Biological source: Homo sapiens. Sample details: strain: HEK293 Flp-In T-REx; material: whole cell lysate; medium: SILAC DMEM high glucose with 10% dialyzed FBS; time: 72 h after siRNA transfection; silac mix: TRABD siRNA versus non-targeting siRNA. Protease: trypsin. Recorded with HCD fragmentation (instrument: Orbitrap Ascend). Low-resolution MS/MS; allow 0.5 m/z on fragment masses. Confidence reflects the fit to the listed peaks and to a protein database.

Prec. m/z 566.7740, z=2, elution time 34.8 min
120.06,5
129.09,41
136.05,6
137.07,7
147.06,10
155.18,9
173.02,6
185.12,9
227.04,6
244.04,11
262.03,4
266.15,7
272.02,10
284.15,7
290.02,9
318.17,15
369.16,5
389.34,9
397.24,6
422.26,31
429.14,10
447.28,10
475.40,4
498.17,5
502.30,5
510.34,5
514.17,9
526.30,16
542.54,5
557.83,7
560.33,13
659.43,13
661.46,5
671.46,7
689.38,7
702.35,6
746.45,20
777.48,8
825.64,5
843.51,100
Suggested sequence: EC(cam)PSVLEYK(+8) (0.99)
Mods: carbamidomethylation on C2 and a heavy SILAC label on K9
Chemical formula: C43[13C]6H77N9[15N]2O17S
Intensity explained: 57%
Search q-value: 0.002
Taxon: Homo sapiens
Interpreted peaks: y_1 at 155.18 | y_2 at 318.17 | y_3 at 447.28 | y_4 at 560.33 | y_5 at 659.43 | y_6 at 746.45 | y_7 at 843.51 | y_7^2+ at 422.26 | y_8^2+ at 502.30 | b_2 at 290.02 | y_1-H2O at 137.07 | y_7-H2O at 825.64 | b_2-H2O at 272.02 | b_3-H2O at 369.16 | a_2 at 262.03 | precursor-H2O^2+ at 557.83 | imm Y at 136.05